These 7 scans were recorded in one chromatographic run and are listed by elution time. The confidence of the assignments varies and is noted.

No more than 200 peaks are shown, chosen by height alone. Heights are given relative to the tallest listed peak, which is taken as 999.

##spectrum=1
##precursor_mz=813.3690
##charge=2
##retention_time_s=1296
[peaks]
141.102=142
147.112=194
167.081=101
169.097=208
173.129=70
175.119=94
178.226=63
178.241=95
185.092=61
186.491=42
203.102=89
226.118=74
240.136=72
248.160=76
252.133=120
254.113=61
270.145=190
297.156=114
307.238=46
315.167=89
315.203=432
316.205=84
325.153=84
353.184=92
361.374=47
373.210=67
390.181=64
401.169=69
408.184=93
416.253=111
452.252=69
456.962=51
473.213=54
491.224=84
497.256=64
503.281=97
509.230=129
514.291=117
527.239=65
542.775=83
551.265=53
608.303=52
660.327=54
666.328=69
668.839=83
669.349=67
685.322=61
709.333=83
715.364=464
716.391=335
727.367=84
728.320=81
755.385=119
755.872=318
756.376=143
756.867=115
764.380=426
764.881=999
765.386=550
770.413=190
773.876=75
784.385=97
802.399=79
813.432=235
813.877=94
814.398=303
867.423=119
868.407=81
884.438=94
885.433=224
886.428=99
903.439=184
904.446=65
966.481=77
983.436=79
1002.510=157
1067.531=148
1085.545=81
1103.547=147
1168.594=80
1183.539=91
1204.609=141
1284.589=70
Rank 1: WPGT(ph)TSLSPDQVEK via the M+1 peak, probability 65%; WPGTT(ph)SLSPDQVEK via the M+1 peak, probability 20%
Fragment ions for the leading candidate:
- y6, 715.364
- y1, 147.112
- y9, 1002.510
- y10, 1103.547
- y4, 503.281
- y7-H2O, 784.385
- y10-H2O, 1085.545
- y7, 802.399
- y11, 1284.589

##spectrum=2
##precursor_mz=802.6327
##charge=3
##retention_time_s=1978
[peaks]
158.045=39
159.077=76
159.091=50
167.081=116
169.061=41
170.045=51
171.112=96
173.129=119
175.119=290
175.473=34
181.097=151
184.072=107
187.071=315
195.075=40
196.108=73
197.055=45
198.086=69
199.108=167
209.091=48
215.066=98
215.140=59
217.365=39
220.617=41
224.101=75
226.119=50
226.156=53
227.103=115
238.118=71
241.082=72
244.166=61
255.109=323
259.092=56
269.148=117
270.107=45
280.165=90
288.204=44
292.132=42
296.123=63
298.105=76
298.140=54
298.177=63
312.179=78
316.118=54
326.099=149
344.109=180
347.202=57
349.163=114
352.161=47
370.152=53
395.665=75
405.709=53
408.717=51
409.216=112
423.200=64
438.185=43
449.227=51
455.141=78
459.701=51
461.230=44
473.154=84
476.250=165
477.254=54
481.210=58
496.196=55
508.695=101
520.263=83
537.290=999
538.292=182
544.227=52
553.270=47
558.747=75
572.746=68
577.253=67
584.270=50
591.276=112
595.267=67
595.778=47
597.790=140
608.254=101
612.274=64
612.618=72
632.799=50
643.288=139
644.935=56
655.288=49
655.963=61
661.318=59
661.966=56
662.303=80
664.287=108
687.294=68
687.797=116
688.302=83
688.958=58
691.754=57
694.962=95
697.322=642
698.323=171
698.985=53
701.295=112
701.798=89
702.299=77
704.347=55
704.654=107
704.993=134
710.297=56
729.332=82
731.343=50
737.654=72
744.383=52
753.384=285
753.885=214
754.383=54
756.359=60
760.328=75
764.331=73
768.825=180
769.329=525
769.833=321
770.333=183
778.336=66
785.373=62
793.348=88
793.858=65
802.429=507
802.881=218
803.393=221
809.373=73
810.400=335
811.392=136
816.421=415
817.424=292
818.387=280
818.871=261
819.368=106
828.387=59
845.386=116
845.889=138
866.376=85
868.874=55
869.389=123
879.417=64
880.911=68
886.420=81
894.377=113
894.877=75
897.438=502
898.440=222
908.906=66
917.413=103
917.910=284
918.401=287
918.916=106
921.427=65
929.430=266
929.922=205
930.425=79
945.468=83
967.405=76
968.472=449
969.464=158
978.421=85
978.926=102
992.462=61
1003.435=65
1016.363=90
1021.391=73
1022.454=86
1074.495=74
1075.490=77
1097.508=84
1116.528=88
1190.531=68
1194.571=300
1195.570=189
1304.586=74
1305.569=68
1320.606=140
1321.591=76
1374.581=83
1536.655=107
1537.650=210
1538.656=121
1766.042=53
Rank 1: AGGS(ph)PAS(ph)YHGS(ph)PEASLC(cam)PQHR, probability 70%; AGGS(ph)PASY(ph)HGS(ph)PEASLC(cam)PQHR, probability 25%
Fragment ions for the leading candidate:
- y4, 537.290
- y5, 697.322
- y13-H2O++, 769.329
- y7, 897.438
- y8, 968.472
- y6, 810.400
- b4-H3PO4, 255.109
- y13-H2O++ iso1, 769.833
- y10, 1194.571
- y1, 175.119
- y7 iso1, 898.440
- y13-H2O, 1537.650
- y10 iso1, 1195.570
- y13-H2O++ iso2, 770.333
- y4 iso1, 538.292
- y5 iso1, 698.323
- PE-CO internal, 199.108
- y10++, 597.790
- y12-H3PO4, 1320.606
- y13-H2O iso1, 1538.656
- y4++, 269.148
- PE internal, 227.103
- y5++, 349.163
- y15-H3PO4++, 894.377
- y12-NH3++, 701.295
- y17-H3PO4++ iso1, 978.926
- y12-NH3++ iso1, 701.798
- y17-H3PO4++, 978.421
- y9, 1097.508
- y4-NH3, 520.263
- y13-H3PO4++, 729.332
- y2, 312.179
- y12-NH3++ iso2, 702.299
- AS internal, 159.077
- y15-H3PO4++ iso1, 894.877
- y13++, 778.336
- b6-H3PO4, 423.200
- y7-H2O, 879.417
- PEA internal, 298.140
- y6++, 405.709
- y7++, 449.227
- PQ internal, 226.119
- PE-H2O internal, 209.091
- b5-H3PO4, 352.161

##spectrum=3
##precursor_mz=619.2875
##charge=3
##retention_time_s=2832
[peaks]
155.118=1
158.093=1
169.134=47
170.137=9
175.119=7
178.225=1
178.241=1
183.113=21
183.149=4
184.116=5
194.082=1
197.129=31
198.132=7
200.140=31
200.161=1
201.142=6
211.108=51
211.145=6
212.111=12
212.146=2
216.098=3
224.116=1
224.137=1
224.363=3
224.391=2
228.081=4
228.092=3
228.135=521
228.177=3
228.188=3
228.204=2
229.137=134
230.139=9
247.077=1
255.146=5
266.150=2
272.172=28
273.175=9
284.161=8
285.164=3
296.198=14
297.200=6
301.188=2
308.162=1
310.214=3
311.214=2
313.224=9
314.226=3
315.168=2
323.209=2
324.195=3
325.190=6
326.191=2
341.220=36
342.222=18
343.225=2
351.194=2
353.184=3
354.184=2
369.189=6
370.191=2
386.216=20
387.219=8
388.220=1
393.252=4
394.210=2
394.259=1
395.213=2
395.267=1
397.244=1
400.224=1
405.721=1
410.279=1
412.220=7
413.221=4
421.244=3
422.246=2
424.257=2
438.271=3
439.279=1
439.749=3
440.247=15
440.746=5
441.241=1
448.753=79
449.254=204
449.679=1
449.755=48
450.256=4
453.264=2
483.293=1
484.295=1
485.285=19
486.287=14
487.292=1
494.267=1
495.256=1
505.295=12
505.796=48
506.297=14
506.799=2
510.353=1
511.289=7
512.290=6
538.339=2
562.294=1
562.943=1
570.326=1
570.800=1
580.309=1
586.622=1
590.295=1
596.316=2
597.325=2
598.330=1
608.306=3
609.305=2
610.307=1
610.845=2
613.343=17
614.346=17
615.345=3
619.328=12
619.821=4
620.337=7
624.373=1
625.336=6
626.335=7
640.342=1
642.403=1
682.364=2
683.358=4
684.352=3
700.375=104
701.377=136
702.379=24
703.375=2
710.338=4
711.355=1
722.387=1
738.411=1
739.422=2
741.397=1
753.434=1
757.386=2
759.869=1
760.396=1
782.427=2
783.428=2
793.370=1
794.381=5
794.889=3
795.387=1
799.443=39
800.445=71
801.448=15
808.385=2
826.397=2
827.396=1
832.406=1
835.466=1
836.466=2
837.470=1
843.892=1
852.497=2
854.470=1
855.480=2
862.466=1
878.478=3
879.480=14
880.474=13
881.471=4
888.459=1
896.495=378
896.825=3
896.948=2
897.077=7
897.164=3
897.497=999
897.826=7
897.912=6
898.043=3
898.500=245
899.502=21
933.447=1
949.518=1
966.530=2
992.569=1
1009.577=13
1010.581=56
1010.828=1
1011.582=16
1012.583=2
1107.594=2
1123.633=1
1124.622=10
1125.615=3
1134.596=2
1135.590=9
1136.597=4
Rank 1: QVNIVGT(ph)S(ph)PPSQPSRK via the M+1 peak, probability 30%; QVN(deam)IVGT(ph)S(ph)PPSQPSRK, probability 10%
Fragment ions for the leading candidate:
- b2, 228.135
- y8, 896.495
- y8++ iso1, 449.254
- y8++, 448.753
- y7 iso1, 800.445
- b2-NH3, 211.108
- y8++ iso2, 449.755
- y7, 799.443
- a2, 200.140
- y7 iso2, 801.448
- y8-H2O++ iso1, 440.247
- y8-NH3, 879.480
- b2-NH3 iso1, 212.111
- a2 iso1, 201.142
- y8-H2O++ iso2, 440.746
- y8++ iso3, 450.256
- y8-H2O++, 439.749
- y8-H2O, 878.478
- y7-NH3 iso1, 783.428
- y7-NH3, 782.427
- y7++, 400.224

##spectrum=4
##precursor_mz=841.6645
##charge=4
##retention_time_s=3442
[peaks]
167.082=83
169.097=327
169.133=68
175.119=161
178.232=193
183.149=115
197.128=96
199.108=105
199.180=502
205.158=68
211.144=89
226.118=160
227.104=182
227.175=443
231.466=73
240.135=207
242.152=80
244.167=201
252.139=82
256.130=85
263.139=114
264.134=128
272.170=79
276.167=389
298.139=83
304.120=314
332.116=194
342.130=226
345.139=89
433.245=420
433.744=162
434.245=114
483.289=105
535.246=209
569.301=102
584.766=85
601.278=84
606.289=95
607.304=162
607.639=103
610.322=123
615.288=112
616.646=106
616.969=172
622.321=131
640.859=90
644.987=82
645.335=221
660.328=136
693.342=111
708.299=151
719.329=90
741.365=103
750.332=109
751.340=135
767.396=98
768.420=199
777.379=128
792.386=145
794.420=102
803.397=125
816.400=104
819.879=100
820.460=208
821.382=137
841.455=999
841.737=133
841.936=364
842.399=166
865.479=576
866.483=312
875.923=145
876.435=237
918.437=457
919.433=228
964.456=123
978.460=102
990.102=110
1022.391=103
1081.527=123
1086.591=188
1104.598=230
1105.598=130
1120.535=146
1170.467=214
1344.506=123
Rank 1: LPEDDEPPARPPAPAGAS(ph)PLAEPAAPPSTPAAPK via the M+1 peak, probability 90%
Modifications: phosphorylation on S18
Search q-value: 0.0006
Residues whose order the peaks leave open: L1-P2, E3-R10, P11-A13, P14-A15, G16-E22, P23-A25, P27-T29, P30-A32, P33-K34
Fragment ions:
- y9, 865.479
- y9++, 433.245
- y9 iso1, 866.483
- y12, 1104.598
- PED internal, 342.130
- APA internal, 240.135
- y2, 244.167
- y8, 768.420
- y12-H2O, 1086.591
- y9++ iso1, 433.744
- PAG internal, 226.118
- b10, 1120.535
- b18-H3PO4++, 875.923
- y12 iso1, 1105.598
- b15++, 777.379
- a2, 183.149
- y9++ iso2, 434.245
- b13++, 693.342
- y5, 483.289
- b2, 211.144
- AEP internal, 298.139
- y5++, 242.152

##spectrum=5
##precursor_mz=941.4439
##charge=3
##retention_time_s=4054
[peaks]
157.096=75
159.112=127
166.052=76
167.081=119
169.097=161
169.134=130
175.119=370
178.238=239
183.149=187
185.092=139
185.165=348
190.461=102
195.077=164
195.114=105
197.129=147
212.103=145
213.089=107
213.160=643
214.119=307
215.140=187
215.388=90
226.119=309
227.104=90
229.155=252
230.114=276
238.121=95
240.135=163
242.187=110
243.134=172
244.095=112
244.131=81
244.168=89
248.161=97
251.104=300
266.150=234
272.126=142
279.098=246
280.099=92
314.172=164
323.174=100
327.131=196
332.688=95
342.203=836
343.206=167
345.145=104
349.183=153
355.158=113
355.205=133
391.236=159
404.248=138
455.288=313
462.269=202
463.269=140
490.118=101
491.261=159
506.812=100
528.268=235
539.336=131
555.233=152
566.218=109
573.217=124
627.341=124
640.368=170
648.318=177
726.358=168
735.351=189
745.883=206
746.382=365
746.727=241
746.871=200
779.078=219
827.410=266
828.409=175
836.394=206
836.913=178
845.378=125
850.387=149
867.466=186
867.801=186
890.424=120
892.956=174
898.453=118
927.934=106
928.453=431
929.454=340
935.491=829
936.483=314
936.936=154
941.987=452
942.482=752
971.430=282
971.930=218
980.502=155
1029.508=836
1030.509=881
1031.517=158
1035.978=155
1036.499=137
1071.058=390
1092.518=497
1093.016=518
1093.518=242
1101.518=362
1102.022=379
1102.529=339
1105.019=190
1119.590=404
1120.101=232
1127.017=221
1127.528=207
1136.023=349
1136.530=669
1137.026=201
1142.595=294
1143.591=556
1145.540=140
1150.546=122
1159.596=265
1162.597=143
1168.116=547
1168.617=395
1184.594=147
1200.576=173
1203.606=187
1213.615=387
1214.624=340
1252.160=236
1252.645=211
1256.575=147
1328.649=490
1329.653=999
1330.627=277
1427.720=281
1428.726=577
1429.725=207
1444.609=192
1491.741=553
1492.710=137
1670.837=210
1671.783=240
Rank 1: unidentified

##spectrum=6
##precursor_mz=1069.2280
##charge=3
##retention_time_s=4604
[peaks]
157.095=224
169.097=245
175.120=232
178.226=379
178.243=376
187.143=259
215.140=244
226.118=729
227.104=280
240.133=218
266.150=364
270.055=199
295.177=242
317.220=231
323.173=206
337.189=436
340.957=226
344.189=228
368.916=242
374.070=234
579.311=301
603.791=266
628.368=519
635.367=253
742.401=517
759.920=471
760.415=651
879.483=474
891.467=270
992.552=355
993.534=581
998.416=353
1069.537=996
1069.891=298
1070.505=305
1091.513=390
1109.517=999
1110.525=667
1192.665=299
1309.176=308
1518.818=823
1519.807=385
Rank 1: SSAITS(ph)PKGSLPPAALEPQTTVIHNPVDGIK, probability 40%; SSAIT(ph)SPKGSLPPAALEPQTTVIHNPVDGIK, probability 20%; SS(ph)AITSPKGSLPPAALEPQTTVIHNPVDGIK, probability 15%; S(ph)SAITSPKGSLPPAALEPQTTVIHNPVDGIK, probability 10%
Fragment ions for the leading candidate:
- b11, 1109.517
- y14, 1518.818
- b11 iso1, 1110.525
- y14++ iso1, 760.415
- y6, 628.368
- y7, 742.401
- y8, 879.483
- y14++, 759.920
- PPAA internal, 337.189
- b11-H2O, 1091.513
- PPA internal, 266.150
- y9, 992.552
- PPAALE internal, 579.311
- y11, 1192.665
- b12++, 603.791
- y3, 317.220
- PAA internal, 240.133

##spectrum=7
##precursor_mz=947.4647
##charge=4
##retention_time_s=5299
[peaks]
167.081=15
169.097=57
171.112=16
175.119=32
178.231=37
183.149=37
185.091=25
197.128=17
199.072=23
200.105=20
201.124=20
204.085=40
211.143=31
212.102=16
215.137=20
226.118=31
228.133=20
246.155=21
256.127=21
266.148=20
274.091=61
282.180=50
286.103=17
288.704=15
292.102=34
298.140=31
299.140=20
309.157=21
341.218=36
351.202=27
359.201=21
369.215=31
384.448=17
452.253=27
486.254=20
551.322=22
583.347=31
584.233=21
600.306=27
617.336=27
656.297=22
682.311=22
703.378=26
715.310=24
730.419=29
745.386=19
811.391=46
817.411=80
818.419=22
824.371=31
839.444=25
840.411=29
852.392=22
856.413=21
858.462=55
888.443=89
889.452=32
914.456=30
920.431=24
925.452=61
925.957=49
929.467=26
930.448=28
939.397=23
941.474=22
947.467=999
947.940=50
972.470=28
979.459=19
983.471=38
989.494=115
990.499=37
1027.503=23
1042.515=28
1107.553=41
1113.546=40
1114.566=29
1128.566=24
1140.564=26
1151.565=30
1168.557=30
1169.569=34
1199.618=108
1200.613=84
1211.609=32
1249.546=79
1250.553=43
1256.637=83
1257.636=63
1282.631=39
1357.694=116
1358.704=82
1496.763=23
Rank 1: TTAGTYSS(ph)PPPASYSTLQAPALSVTGPITANSEQIAR via the M+1 peak, probability 30%; TTAGTYS(ph)SPPPASYSTLQAPALSVTGPITANSEQIAR via the M+1 peak, probability 10%; TT(ph)AGTYSSPPPASYSTLQAPALSVTGPITANSEQIAR via the M+1 peak, probability 10%; TTAGT(ph)YSSPPPASYSTLQAPALSVTGPITANSEQIAR via the M+1 peak, probability 5%
Fragment ions for the leading candidate:
- y13, 1357.694
- y9, 989.494
- y11, 1199.618
- y8, 888.443
- y11 iso1, 1200.613
- y12, 1256.637
- y13 iso1, 1358.704
- y7, 817.411
- y12 iso1, 1257.636
- PAL internal, 282.180
- y9 iso1, 990.499
- y8 iso1, 889.452
- y1, 175.119
- y9-NH3, 972.470
- y6, 703.378
- b2-H2O, 185.091
- y7 iso1, 818.419
- b7, 682.311
- b3-H2O, 256.127
- y2, 246.155
- y9-H2O++, 486.254
- PPA internal, 266.148

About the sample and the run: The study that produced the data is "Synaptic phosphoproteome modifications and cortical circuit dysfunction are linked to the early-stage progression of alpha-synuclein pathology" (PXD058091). Source species: Mus musculus. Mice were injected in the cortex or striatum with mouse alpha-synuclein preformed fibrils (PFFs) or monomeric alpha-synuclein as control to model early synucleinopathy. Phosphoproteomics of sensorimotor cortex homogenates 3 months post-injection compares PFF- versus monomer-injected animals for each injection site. Protein cleavage by trypsin. Fragmentation: HCD; instrument: Orbitrap Fusion Lumos.